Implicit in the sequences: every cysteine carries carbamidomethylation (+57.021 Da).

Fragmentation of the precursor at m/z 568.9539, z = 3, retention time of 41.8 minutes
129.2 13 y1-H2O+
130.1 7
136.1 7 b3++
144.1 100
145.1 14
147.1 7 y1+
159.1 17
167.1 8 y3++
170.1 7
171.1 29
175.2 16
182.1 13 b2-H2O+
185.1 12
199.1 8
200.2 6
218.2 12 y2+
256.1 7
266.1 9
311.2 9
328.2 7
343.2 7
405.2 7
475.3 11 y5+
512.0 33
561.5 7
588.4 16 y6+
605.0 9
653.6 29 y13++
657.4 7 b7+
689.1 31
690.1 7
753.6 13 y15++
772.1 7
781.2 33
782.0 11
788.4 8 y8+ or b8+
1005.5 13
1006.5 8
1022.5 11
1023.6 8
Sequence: AKAEAADMQ(+0.98)SILAADAK (fairly confident)
Monoisotopic mass: 1703.8400 Da
Precursor error: -0.1 ppm
Explained intensity: 25%
Cleavages seen: 9 of 16
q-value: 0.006

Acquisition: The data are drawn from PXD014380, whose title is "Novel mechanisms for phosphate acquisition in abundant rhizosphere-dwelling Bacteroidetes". Species of origin: Flavobacterium sp. 316. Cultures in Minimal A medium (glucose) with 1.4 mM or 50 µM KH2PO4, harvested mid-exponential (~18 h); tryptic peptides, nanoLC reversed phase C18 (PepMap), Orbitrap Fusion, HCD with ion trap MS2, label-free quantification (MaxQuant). The sample: strain: DSM2064 (UW101); treatment: phosphate deplete; dose: 50 µM KH2PO4; medium: Minimal A medium with glucose. Protease for the digest: trypsin. The instrument in this experiment was Orbitrap Fusion ETD. Fragment m/z values are accurate only to about 0.5.